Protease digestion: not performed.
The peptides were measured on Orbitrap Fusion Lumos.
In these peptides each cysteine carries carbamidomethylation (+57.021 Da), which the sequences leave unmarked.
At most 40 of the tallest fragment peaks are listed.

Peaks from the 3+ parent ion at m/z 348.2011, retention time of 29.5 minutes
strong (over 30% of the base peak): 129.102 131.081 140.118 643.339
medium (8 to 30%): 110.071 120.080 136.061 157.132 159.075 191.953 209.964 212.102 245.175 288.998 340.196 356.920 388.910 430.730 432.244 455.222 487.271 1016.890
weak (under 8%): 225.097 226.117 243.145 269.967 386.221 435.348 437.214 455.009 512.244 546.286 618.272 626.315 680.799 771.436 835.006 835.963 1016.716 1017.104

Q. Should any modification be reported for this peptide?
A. No reportable modification.

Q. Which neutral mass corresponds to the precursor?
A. Mass (neutral) 1041.581 Da, computed as (m/z − 1.00728) × 3.

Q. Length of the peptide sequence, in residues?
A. It has 10 residues.

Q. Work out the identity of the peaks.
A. y4 432.244 | y5 546.286 | y6 643.339 | y7 771.436 | y7(2+) 386.221 | b2 159.075 | y6-17 626.315 | a2 131.081 | int(KPN) 340.196 | int(PNKD) 455.222 | int(PNKDG) 512.244

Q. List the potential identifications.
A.
1) SAIKPNKDGL, high, 99%